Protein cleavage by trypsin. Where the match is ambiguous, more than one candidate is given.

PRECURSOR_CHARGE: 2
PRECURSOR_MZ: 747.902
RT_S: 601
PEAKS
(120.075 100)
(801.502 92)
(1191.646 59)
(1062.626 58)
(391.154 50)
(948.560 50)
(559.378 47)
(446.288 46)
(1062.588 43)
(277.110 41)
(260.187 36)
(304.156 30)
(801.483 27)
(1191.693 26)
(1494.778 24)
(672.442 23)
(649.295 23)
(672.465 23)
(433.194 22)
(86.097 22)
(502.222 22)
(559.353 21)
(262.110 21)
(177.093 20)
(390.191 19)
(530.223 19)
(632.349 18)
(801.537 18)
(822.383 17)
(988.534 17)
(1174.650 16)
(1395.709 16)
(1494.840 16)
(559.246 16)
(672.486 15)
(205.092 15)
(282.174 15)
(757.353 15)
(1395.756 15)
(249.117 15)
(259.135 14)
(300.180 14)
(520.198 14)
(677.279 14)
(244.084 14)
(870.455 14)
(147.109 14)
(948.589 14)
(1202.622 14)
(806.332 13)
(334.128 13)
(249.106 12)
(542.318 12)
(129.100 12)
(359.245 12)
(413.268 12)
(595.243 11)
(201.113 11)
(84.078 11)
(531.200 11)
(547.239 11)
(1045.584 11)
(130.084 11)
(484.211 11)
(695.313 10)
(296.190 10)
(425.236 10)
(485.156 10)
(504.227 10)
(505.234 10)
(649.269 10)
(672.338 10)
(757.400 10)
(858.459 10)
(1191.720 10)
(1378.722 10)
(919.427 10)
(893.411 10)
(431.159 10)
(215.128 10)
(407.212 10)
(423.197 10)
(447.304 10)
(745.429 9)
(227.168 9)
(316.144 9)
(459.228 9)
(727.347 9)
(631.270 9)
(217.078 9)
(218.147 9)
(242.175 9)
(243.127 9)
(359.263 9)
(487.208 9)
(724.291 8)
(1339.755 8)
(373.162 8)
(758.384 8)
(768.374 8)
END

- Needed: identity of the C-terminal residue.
  Residue: lysine (K).

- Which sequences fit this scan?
  VGFENFEILSVLK
Confidence: 0.99
Alternatives: none close

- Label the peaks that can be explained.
  86.097	imm. L/I
129.100	a2
130.084	y1-NH3
359.263	y3
520.198	int ENFE
530.223	b5-NH3
559.378	y5
672.465	y6
801.502	y7
806.332	b7-NH3
919.427	b8-NH3
948.589	y8
1045.584	y9-NH3
1062.626	y9
1174.650	y10-NH3
1191.646	y10
1378.722	y12-NH3
1395.756	y12

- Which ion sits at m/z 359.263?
  m/z 359.263 is identified as y3, representing the last 3 residues (VLK), charge 1+.

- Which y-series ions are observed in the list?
  y3, y5, y6, y7, y8, y9, y10 and y12.

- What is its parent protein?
  tRNA U34 carboxymethyltransferase (cmoB, O25173, Helicobacter pylori), residues 200 to 212.